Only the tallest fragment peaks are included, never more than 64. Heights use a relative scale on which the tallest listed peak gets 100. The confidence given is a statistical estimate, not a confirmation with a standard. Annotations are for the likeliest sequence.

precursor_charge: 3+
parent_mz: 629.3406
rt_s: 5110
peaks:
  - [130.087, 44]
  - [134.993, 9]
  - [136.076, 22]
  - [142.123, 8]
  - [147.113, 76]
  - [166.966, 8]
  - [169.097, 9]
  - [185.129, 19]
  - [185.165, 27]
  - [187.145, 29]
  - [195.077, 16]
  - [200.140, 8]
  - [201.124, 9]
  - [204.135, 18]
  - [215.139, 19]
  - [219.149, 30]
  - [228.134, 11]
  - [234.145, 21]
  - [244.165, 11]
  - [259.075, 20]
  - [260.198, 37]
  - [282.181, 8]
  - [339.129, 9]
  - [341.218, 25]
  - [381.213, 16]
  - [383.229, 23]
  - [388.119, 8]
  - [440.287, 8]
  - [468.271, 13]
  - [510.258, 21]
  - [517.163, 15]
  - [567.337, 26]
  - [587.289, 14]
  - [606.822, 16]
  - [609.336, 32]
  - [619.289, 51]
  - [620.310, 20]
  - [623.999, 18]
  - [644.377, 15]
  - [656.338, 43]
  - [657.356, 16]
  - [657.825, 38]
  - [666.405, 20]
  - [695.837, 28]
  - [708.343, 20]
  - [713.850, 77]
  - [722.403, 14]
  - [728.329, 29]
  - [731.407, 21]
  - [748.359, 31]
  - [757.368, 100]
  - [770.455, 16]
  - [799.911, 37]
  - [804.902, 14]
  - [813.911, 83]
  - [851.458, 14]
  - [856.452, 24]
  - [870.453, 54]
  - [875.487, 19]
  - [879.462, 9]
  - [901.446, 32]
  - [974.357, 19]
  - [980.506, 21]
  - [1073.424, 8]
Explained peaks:
147.113: y1
260.198: y2
187.145: y3^2
656.338: b11^2
713.850: b12^2
757.368: b13^2
813.911: b14^2
870.453: b15^2
130.087: y1-NH3
657.825: y12-NH3^2
799.911: y14-H2O^2
856.452: y15-H2O^2
748.359: b13-H2O^2
804.902: b14-H2O^2
185.129: internal LA
201.124: internal SI
Possible sequences:
1. RIERELAEAQDDSILK: 90%
Elemental formula: C79H136N24O29 | Theoretical neutral mass: 1884.9905 Da | Precursor mass error: +5.0 ppm | Explained intensity: 45% | Bond coverage: 5 of 15 | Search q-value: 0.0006 | Source protein: ATP synthase F(0) complex subunit e, mitochondrial (Atp5me, Q06185) | Taxon: Mus musculus | Precursor neutral mass: 1885.000 Da | Order taken from the database: R1-D11

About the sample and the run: Organism of origin: Mus musculus. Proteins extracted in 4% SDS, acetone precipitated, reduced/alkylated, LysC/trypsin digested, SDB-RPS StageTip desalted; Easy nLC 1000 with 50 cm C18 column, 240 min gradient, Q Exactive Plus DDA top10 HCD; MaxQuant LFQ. Sample details: material: primary hepatocytes; genotype: liver-specific Cluh knockout. Digestion enzyme: trypsin. Tandem mass spectra were obtained by HCD.